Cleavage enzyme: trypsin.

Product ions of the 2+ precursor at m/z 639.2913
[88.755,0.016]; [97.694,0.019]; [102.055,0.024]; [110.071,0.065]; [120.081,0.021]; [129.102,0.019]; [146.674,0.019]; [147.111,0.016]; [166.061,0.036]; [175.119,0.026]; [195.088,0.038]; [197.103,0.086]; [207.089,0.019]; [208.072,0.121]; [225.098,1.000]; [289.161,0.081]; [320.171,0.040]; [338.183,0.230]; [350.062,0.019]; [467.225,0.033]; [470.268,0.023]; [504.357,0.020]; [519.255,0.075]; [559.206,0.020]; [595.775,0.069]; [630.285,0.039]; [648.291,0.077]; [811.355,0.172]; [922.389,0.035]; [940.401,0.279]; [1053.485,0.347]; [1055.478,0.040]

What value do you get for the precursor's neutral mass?
In daltons, 1276.568, from (m/z − 1.00728) × 2.

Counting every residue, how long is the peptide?
10 residues in total.

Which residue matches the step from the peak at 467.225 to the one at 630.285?
Here the gap is 163.060, a match for tyrosine (Y) with its residue mass of 163.063.

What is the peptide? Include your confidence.
1. SHIEYETENR: very strong

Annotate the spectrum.
immonium E 102.055
immonium H 110.071
y1 175.119
a2 197.103
b2-H2O 207.089
b2 225.098
y2 289.161
b3-H2O 320.171
b3 338.183
b4 467.225
y4 519.255
y9^2+ 595.775
b5 630.285
y5 648.291
y6 811.355
y7-H2O 922.389
y7 940.401
y8 1053.485

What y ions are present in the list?
y1, y2, y4, y5, y6, y7, y8 and y9.

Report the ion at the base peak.
You are looking at b2 at m/z 225.098, which corresponds to the first 2 residues (SH), charge 1+.